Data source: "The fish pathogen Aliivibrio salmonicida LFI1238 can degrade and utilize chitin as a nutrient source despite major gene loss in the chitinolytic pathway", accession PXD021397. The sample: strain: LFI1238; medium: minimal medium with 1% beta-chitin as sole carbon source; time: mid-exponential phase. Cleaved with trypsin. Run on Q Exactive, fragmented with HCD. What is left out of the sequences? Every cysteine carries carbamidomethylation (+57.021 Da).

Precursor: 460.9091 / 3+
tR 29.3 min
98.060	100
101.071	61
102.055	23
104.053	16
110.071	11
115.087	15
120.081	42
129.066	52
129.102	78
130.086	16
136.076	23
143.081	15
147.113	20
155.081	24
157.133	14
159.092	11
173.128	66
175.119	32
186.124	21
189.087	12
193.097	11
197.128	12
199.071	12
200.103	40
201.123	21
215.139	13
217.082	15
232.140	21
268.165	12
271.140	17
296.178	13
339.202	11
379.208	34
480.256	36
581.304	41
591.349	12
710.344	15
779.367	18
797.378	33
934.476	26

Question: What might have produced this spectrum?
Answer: {"GAAALTVSETTFGR": "99%"}

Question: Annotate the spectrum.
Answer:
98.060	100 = ?
101.071	61 = a_2
102.055	23 = Imm-E
104.053	16 = ?
110.071	11 = ?
115.087	15 = internal AA-CO
120.081	42 = Imm-F
129.066	52 = b_2
129.102	78 = ?
130.086	16 = ?
136.076	23 = ?
143.081	15 = internal AA
147.113	20 = ?
155.081	24 = ?
157.133	14 = ?
159.092	11 = ?
173.128	66 = internal TV-CO
175.119	32 = y_1
186.124	21 = ?
189.087	12 = internal SE-CO
193.097	11 = ?
197.128	12 = internal LT-H2O
199.071	12 = internal SE-H2O
200.103	40 = b_3
201.123	21 = internal TV
215.139	13 = internal LT
217.082	15 = internal SE
232.140	21 = y_2
268.165	12 = ?
271.140	17 = b_4
296.178	13 = ?
339.202	11 = ?
379.208	34 = y_3
480.256	36 = y_4
581.304	41 = y_5
591.349	12 = ?
710.344	15 = y_6
779.367	18 = y_7-H2O
797.378	33 = y_7
934.476	26 = ?

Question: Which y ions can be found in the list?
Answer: y1, y2, y3, y4, y5, y6 and y7.